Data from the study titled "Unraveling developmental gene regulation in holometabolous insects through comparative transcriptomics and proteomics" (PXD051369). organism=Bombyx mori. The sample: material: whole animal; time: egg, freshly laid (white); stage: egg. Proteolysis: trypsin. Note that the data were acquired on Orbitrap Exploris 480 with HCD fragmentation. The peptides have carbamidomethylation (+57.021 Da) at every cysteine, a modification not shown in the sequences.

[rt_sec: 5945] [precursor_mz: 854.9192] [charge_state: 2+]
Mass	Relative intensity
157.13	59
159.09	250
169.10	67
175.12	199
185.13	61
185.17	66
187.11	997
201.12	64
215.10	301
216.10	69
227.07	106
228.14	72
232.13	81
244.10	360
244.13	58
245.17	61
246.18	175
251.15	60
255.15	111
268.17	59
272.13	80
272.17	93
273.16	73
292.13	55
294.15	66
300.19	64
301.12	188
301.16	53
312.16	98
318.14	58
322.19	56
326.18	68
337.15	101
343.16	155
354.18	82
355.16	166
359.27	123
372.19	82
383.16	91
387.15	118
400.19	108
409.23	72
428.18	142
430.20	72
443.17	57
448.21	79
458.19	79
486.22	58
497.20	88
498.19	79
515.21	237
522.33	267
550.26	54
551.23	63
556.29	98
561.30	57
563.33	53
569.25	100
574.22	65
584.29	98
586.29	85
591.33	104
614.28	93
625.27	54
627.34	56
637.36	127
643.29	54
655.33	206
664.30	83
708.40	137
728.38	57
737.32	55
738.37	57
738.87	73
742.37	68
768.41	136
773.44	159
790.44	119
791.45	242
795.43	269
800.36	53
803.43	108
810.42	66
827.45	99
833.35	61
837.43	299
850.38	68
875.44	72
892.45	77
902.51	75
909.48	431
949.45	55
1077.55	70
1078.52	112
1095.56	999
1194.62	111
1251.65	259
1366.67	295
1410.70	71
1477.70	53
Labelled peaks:
y2	246.18
y3	359.27
y4	522.33
y5	637.36
y6	708.40
y7	795.43
y8	909.48
y9	1095.56
y10	1194.62
y11	1251.65
y12	1366.67
b2	215.10
b3	343.16
b4	458.19
b5	515.21
b6	614.28
b7	800.36
y8-NH3	892.45
y9-H2O	1077.55
y9-NH3	1078.52
y13-NH3	1477.70
y13-H2O^2	738.87
b5-H2O	497.20
b5-NH3	498.19
a2	187.11
a4	430.20
a6	586.29
int. QD-CO	216.10
int. VQ	228.14
int. QD	244.10
int. DGV	272.13
int. VQDG	400.19
immonium W	159.09
Interpretation: DVQDGVWNSADYLVK
ID confidence: firm, 99%
Not ruled out: none close
Elemental formula: C76H113N19O26
Precursor mass error: +7.9 ppm
Share of listed intensity explained: 53%
Backbone bonds with an ion: 12 of 14
Order not shown by the fragments: D1-V2, V14-K15